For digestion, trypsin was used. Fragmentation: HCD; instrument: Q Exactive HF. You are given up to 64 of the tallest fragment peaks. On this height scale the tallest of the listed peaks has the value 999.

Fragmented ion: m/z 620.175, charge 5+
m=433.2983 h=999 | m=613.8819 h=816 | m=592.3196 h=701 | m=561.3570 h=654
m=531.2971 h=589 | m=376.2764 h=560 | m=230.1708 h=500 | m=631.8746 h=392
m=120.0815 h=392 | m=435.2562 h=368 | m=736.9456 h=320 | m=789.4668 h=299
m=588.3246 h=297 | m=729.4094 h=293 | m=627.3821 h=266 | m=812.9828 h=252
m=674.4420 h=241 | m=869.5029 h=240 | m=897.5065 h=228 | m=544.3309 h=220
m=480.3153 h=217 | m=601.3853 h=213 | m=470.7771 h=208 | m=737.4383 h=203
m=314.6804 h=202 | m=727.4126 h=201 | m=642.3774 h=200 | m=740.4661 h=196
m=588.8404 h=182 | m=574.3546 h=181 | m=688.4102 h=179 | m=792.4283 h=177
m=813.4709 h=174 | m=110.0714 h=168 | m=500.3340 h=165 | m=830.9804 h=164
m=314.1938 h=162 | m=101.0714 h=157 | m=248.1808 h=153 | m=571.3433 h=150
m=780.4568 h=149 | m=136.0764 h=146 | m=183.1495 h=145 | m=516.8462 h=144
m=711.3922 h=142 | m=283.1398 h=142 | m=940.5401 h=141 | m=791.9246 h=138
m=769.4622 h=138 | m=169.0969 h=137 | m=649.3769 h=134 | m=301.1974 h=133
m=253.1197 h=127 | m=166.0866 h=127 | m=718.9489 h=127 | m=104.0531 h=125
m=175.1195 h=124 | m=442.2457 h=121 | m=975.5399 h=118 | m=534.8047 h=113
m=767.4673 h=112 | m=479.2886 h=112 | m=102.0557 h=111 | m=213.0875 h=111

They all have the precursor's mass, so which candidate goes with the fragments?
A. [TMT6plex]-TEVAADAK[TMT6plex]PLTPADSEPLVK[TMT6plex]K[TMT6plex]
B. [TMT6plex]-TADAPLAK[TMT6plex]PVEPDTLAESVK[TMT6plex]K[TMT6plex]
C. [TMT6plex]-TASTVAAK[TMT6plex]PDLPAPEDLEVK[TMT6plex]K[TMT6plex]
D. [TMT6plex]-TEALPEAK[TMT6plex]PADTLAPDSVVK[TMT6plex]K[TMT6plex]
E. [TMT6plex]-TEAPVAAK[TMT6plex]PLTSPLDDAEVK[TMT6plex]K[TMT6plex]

E
Matching the b and y ions to the spectrum gives 1 for A, 4 for B, 1 for C, 3 for D and 15 for E.

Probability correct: 99%
What each peak is:
| m/z | ion |
|---|---|
| 102.0557 | immonium E |
| 230.1708 | tag ion |
| 376.2764 | y1 |
| 442.2457 | b2-H2O |
| 516.8462 | y5²⁺ |
| 531.2971 | b3 |
| 574.3546 | y6²⁺ |
| 613.8819 | b8²⁺ |
| 631.8746 | y7²⁺ |
| 688.4102 | y8²⁺ |
| 718.9489 | b10²⁺ |
| 727.4126 | b5 |
| 736.9456 | y9²⁺ |
| 769.4622 | b11²⁺ |
| 780.4568 | y10²⁺ |
| 812.9828 | b12²⁺ |
| 830.9804 | y11²⁺ |
| 869.5029 | b7 |